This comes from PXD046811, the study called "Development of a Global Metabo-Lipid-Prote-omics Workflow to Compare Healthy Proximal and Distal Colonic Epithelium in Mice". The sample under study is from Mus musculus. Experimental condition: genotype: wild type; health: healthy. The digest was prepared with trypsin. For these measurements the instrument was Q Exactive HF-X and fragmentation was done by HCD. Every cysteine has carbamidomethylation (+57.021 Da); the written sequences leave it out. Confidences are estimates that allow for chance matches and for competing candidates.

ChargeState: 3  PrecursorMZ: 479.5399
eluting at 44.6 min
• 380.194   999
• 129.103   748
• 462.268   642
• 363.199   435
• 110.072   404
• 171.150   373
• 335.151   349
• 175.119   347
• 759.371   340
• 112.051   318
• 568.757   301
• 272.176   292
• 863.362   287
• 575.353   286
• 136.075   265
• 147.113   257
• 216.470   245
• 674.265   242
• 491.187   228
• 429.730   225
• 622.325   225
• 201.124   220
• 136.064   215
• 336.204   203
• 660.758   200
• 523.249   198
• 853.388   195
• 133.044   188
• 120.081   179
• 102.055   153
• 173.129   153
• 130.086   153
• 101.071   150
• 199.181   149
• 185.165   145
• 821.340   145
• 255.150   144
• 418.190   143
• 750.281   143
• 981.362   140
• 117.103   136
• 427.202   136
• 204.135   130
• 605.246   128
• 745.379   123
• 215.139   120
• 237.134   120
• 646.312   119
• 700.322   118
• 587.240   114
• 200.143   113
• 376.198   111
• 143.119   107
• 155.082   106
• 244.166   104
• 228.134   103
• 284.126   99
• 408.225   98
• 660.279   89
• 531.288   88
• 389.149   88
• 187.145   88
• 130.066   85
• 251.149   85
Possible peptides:
1) VQDICFSHDCR (confidence 99%)
Mods: only the fixed ones; Monoisotopic mass: 1435.5973 Da; Matched intensity: 22%; Bond coverage: 7 of 10; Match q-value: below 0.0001; Protein match: BCAS3 microtubule associated cell migration factor (Bcas3, Q8CCN5); Measured neutral mass: 1435.598 Da; Order not shown by the fragments: V1-Q2, D3-I4, H8-D9
Annotated peaks:
y1+	175.12
y2+	335.15
y4+	587.24
y5+	674.27
y6+	821.34
y7+	981.36
y7++	491.19
y9++	605.25
b2+	228.13
y10-H2O++	660.28
y10-NH3++	660.76
Imm-Q	101.07
Imm-H	110.07
Imm-F	120.08
Imm-C(cam)	133.04